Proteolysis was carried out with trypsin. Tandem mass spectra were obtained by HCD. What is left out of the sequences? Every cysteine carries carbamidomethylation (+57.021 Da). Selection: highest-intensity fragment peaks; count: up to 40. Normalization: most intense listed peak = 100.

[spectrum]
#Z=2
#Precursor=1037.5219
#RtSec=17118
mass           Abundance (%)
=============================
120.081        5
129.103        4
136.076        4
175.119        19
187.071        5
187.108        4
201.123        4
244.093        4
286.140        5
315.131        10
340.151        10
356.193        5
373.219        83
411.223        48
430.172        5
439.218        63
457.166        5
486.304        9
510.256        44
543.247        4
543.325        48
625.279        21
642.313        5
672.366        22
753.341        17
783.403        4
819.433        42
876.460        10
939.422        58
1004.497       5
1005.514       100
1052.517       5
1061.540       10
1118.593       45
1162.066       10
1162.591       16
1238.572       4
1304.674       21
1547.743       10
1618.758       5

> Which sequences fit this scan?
{"QLDVADQWIWFEGLPTR": 0.99}

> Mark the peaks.
120.081 imm(F) | 175.119 y1 | 187.071 internal AD | 244.093 internal DQ | 286.140 internal DVA | 315.131 internal ADQ | 340.151 b3-NH3 | 356.193 y3-NH3 | 373.219 y3 | 430.172 internal DQW | 439.218 b4-NH3 | 486.304 y4 | 510.256 b5-NH3 | 543.325 y5 | 625.279 b6-NH3 | 642.313 b6 | 672.366 y6 | 753.341 b7-NH3 | 819.433 y7 | 939.422 b8-NH3 | 1005.514 y8 | 1118.593 y9 | 1238.572 b10-NH3 | 1304.674 y10

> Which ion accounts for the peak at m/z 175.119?
The peak at m/z 175.119 comes from y1, that is, the last residue (R), charge 1+.

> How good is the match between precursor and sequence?
The error is -1.3 ppm relative to the theoretical m/z of 1037.5233.